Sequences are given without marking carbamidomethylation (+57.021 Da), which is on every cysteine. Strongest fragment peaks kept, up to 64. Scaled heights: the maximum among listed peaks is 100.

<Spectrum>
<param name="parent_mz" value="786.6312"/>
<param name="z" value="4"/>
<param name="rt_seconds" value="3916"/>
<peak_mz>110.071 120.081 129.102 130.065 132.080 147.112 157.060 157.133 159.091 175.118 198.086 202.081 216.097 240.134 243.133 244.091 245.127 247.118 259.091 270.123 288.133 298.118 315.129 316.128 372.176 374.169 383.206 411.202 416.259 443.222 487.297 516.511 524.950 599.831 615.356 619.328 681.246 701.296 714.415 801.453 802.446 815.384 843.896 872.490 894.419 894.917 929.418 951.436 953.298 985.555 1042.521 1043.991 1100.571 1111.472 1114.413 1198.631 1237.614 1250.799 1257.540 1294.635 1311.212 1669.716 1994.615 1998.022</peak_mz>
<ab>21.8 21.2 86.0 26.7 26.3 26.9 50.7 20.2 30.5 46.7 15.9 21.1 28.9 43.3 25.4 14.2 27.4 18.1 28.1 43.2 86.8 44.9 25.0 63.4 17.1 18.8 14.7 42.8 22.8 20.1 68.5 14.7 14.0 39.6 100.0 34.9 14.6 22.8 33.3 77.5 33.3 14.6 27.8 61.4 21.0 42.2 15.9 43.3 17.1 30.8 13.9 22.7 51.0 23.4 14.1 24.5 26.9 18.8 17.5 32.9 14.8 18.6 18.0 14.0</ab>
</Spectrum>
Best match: EWIEEKNQALN(deam)TDNYGHDLASVQALQR
Certainty: 0.50
Alternative assignments: EWIEEKNQALNTDN(deam)YGHDLASVQALQR (0.25); EWIEEKN(deam)QALNTDNYGHDLASVQALQR (0.10); EWIEEKNQ(deam)ALNTDNYGHDLASVQALQR (0.10)
The fragments leave the site open.
From protein: Spectrin alpha chain, non-erythrocytic 1 (SPTAN1, Q13813)
Residues: 1247-1273
Measured neutral mass: 3142.496 Da
Assignments for the leading candidate: 175.118: y1 | 416.259: y3 | 487.297: y4 | 615.356: y5 | 714.415: y6 | 801.453: y7 | 872.490: y8 | 985.555: y9 | 619.328: y11++ | 894.419: y16++ | 1043.991: y19++ | 316.128: b2 | 815.384: b6 | 929.418: b7 | 843.896: b14++ | 298.118: b2-H2O | 411.202: b3-H2O | 1669.716: b14-NH3 | 288.133: a2 | 243.133: int(IE) | 259.091: int(EE) | 372.176: int(IEE) | 110.071: immonium H | 159.091: immonium W | 894.917: y16++ 13C

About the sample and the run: The sample under study is from Homo sapiens. Experimental condition: clinical group: histologically normal; time: adult; material: ovary; extract: basic reversed-phase peptide fractionation; method: basic reversed-phase fractionation, LTQ Orbitrap Elite; fraction: 05. Enzyme: trypsin. Frag. method: HCD.